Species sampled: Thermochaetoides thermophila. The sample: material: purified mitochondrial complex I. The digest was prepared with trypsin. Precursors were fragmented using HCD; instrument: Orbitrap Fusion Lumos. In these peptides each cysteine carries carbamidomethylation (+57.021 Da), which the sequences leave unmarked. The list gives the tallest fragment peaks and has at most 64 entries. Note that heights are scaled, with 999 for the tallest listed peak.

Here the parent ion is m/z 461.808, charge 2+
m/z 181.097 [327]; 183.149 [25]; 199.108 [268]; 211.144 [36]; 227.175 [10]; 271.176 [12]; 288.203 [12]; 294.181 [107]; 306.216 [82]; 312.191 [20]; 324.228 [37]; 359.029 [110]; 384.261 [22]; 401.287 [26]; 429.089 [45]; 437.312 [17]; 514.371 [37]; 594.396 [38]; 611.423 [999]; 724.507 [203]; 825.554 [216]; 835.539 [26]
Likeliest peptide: PTIPILLR (99%)
Mods: none
Molecular formula: C44H79N11O10
Monoisotopic mass: 921.6011 Da
Matched intensity: 93%
Bond coverage: 6 of 7
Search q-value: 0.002
Taxon: Chaetomium thermophilum
Order taken from the database: L7-R8
Peak labels:
* 181.097 = b2-H2O+
* 183.149 = internal IP-CO
* 199.108 = b2+
* 211.144 = internal IP
* 227.175 = internal IL
* 271.176 = y2-NH3+
* 288.203 = y2+
* 294.181 = b3-H2O+
* 306.216 = y5++
* 312.191 = b3+
* 324.228 = internal IPI
* 384.261 = y3-NH3+
* 401.287 = y3+
* 437.312 = internal IPIL
* 514.371 = y4+
* 594.396 = y5-NH3+
* 611.423 = y5+
* 724.507 = y6+
* 825.554 = y7+